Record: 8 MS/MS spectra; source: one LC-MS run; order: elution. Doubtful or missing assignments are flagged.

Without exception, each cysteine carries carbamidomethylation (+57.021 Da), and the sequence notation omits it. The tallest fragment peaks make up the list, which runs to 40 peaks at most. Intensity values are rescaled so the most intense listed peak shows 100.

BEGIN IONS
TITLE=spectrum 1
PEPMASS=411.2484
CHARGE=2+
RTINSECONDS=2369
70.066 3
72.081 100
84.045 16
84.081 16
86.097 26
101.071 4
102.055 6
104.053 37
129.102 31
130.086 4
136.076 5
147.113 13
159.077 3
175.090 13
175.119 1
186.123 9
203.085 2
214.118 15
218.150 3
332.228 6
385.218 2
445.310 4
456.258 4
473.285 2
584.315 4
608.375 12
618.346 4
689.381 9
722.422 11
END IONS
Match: VNYLGKK
Conf.: 0.99
Precursor mass error: +1.9 ppm | Protein match: Phenylalanine--tRNA ligase alpha subunit (pheS, Q88K23) | Protein positions: 29-35 | Protein's organism: Pseudomonas putida | Neutral mass: 820.482 Da
Matched peaks:
72.081 immonium V
84.081 immonium K-17
86.097 immonium L/I
129.102 y1-18
130.086 y1-17
136.076 immonium Y
147.113 y1
186.123 a2
214.118 b2
332.228 y3
445.310 y4
608.375 y5
722.422 y6

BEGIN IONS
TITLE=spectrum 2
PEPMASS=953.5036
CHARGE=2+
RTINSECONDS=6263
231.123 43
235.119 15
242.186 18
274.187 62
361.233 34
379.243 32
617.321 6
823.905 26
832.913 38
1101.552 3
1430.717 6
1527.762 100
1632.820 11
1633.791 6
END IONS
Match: IKHPSEIVNVGDEVDVR
Conf.: 0.90
Precursor mass error: -1.5 ppm | Protein match: 30S ribosomal protein S1 (rpsA, Q88M03) | Protein positions: 246-262 | Protein's organism: Pseudomonas putida | Neutral mass: 1904.993 Da
Matched peaks:
235.119 HP internal
242.186 b2
274.187 y2
361.233 b3-18
379.243 b3
617.321 y5
823.905 y15-18^2
832.913 y15^2
1101.552 y10
1430.717 y13
1527.762 y14
1632.820 b15

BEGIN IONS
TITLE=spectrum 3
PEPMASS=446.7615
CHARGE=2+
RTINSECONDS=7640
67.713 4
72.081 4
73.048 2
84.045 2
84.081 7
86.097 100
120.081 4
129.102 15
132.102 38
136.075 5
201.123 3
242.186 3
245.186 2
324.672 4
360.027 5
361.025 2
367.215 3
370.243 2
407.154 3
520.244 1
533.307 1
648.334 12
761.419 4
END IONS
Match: LKQYDLL
Conf.: 0.99
Precursor mass error: +2.1 ppm | Protein match: Putative Fis-like DNA-binding protein (PP_4821, Q88DK4) | Protein positions: 100-106 | Protein's organism: Pseudomonas putida | Neutral mass: 891.508 Da
Matched peaks:
84.045 immonium Q-17
84.081 immonium K-17
86.097 immonium L/I
132.102 y1
136.075 immonium Y
242.186 b2
245.186 y2
324.672 b5^2
370.243 b3
407.154 QYD internal
533.307 b4
648.334 b5
761.419 b6

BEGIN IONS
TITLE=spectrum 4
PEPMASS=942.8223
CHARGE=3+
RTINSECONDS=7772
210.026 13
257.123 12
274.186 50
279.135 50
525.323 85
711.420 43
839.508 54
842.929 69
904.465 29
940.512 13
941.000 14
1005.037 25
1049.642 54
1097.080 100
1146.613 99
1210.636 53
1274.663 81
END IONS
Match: RVEVNLKPIPGQQYEQQGQVQQYP
Conf.: 0.90
Precursor mass error: -0.3 ppm | Protein match: OmpA/MotB domain-containing protein (yiaD, Q88PS5) | Protein positions: 213-236 | Protein's organism: Pseudomonas putida | Neutral mass: 2825.445 Da
Matched peaks:
257.123 QQ internal
279.135 y2
525.323 b9^2
711.420 b6
839.508 b7
940.512 b16^2
1049.642 b9
1097.080 b19^2
1146.613 b20^2
1210.636 b21^2
1274.663 b22^2

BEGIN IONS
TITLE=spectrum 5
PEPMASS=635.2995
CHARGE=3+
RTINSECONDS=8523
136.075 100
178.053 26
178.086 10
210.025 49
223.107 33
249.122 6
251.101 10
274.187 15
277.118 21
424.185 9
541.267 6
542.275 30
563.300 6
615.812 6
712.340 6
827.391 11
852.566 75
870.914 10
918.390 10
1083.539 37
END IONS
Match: YSFEFFPTKTDAGHEK
Conf.: 0.90
Precursor mass error: -1.1 ppm | Protein match: Methylenetetrahydrofolate reductase (metF, Q88D51) | Protein positions: 21-36 | Protein's organism: Pseudomonas putida | Neutral mass: 1902.877 Da
Matched peaks:
136.075 immonium Y
223.107 a2
249.122 FE-28 internal
251.101 b2
277.118 FE internal
424.185 FEF internal
541.267 y5
542.275 y10^2
615.812 y11^2
827.391 y14^2
870.914 y15^2
918.390 b7
1083.539 y10

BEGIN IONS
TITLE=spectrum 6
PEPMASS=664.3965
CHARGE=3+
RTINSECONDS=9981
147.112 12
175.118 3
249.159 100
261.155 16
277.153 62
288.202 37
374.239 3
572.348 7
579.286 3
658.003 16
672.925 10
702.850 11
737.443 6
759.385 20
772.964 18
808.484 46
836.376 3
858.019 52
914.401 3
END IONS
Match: YLVAAEHAGLRPLLLLNK
Conf.: 0.45
Also possible: YLVAAEHAGIRPLLLLNK, 0.45
Mass alone cannot separate the I and L versions.
Neutral mass: 1990.168 Da
Matched peaks (top candidate):
147.112 y1
249.159 a2
261.155 y2
277.153 b2
374.239 y3
572.348 y16^3
672.925 y12^2
737.443 y13^2
772.964 y14^2
808.484 y15^2
858.019 y16^2

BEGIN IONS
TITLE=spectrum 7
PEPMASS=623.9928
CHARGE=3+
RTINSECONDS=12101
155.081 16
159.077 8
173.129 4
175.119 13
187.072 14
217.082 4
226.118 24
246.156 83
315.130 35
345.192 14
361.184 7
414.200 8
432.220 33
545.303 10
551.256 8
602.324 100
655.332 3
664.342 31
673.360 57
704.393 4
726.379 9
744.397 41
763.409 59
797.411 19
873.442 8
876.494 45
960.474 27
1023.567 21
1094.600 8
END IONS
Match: DAQVQLAALSEAAGLADAR
Conf.: 0.99
Precursor mass error: -1.4 ppm | Protein match: Universal stress protein family (PP_2648, Q88JK1) | Protein positions: 233-251 | Protein's organism: Pseudomonas putida | Neutral mass: 1868.957 Da
Matched peaks:
159.077 a2
175.119 y1
187.072 b2
217.082 SE internal
246.156 y2
315.130 b3
361.184 y3
414.200 b4
432.220 y4
545.303 y5
602.324 y6
655.332 b6
673.360 y7
726.379 b7
744.397 y8
797.411 b8
873.442 y9
960.474 y10

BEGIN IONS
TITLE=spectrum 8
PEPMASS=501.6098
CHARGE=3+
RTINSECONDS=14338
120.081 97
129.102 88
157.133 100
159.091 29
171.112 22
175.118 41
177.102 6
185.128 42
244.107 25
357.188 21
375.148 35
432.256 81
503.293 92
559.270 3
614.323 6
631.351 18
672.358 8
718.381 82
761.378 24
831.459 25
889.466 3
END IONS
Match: ALMGWLLSQAGSIR
Conf.: 0.99
Precursor mass error: +0.0 ppm | Protein match: Transcriptional factor-related protein (PP_2541, Q88JV6) | Protein positions: 141-154 | Protein's organism: Pseudomonas putida | Neutral mass: 1501.808 Da
Matched peaks:
157.133 a2
159.091 immonium W
175.118 y1
185.128 b2
244.107 GW internal
375.148 MGW internal
432.256 y4
503.293 y5
559.270 b5
614.323 y6-17
631.351 y6
672.358 b6
718.381 y7
831.459 y8

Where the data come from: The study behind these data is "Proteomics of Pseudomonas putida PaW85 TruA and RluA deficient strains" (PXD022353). Material from Pseudomonas putida KT2440 was analysed. Protein digestion was performed with trypsin. Run on LTQ Orbitrap XL.